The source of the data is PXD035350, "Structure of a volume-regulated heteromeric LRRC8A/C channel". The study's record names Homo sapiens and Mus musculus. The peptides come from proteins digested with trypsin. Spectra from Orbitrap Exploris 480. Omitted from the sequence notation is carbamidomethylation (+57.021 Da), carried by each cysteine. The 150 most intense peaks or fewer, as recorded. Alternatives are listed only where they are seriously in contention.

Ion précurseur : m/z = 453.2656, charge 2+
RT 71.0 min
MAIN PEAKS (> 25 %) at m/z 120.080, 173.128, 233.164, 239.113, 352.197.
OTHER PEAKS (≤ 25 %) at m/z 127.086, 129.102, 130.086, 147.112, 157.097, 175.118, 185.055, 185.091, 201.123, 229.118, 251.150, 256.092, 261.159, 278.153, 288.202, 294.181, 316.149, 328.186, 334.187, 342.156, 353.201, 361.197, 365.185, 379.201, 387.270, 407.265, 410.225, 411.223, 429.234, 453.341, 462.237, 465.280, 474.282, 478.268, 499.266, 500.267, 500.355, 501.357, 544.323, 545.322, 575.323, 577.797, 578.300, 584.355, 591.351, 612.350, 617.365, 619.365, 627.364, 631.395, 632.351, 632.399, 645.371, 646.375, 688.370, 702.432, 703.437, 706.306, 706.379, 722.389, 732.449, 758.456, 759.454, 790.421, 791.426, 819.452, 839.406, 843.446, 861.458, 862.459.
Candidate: FITHLFK (very high)
Modifications: none
Calculated monoisotopic mass: 904.5171 Da
Precursor mass error: -0.5 ppm
Bond coverage: 6 of 6
Measured neutral mass: 904.517 Da
Order not fixed by the main ion series: none
Ions assigned:
120.080 → F immonium
129.102 → y1-H2O
130.086 → y1-NH3
147.112 → y1
233.164 → a2
261.159 → b2
294.181 → y2
334.187 → internal-ITH-H2O
352.197 → internal-ITH
353.201 → internal-ITH isotope
407.265 → y3
465.280 → internal-ITHL
499.266 → b4
500.267 → b4 isotope
544.323 → y4
545.322 → y4 isotope
584.355 → a5
612.350 → b5
627.364 → y5-H2O
645.371 → y5
646.375 → y5 isotope
758.456 → y6
759.454 → y6 isotope
Another precursor seems to contribute: SLDLVTMK (2+), giving b2 201.123, y2 278.153, b3 316.149, y3 379.201, b4 429.234, y4 478.268, y5 591.351, y6 706.379